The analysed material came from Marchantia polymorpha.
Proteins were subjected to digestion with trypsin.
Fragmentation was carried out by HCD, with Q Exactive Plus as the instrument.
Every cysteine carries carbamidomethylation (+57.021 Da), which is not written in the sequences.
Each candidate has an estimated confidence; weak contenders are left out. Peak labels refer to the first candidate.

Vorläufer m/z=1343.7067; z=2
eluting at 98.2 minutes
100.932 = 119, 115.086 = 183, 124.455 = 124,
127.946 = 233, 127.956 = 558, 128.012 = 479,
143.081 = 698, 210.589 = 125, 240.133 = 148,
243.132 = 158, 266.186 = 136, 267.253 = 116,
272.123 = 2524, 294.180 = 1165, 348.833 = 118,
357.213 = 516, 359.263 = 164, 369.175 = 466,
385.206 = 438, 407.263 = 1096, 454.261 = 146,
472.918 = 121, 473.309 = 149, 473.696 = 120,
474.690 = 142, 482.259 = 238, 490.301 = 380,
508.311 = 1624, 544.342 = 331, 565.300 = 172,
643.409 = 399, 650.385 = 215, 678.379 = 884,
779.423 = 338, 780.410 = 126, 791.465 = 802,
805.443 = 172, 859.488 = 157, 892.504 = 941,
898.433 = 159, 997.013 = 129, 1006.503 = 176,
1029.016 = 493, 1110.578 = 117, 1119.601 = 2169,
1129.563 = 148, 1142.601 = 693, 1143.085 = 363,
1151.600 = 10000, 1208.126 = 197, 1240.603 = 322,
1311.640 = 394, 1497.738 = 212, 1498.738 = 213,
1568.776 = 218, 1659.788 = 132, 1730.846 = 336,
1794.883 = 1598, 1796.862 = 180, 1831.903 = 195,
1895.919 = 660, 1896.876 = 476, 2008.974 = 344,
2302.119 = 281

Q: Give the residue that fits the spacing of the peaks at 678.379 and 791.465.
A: It works out to 113.086, which fits leucine or isoleucine (L/I) (residue mass 113.084).

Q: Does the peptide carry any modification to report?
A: Yes. Modification(s): oxidation on M18.

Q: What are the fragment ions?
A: {"359.26": "y3 +LVK", "473.31": "y4 +N", "544.34": "y5 +A", "643.41": "y6 +V", "859.49": "y8 +TD", "1006.50": "y9 +M(+15.99)", "1240.60": "y11 +SF", "1311.64": "y12 +A", "1497.74": "y14 +SV", "1568.78": "y15 +A", "1794.88": "y17 +PE", "1895.92": "y18 +T", "1151.60": "y22^2", "1208.13": "y23^2 +I", "143.08": "b2 +AA", "272.12": "b3 +E", "385.21": "b4 +I", "482.26": "b5 +P", "678.38": "b7 +PV", "791.47": "b8 +L", "892.50": "b9 +T", "1119.60": "y22-CH4SO^2", "1142.60": "y22-H2O^2", "1143.09": "y22-NH3^2", "115.09": "a2", "357.21": "a4", "454.26": "a5", "650.39": "a7", "243.13": "int(EI)", "294.18": "int(PPV)", "407.26": "int(IPPV)", "508.31": "int(PPVLT)", "1498.74": "y14 iso1"}

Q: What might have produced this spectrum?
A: {"AAEIPPVLTPEASVASFM(+15.99)TDVANLVK": "99%"}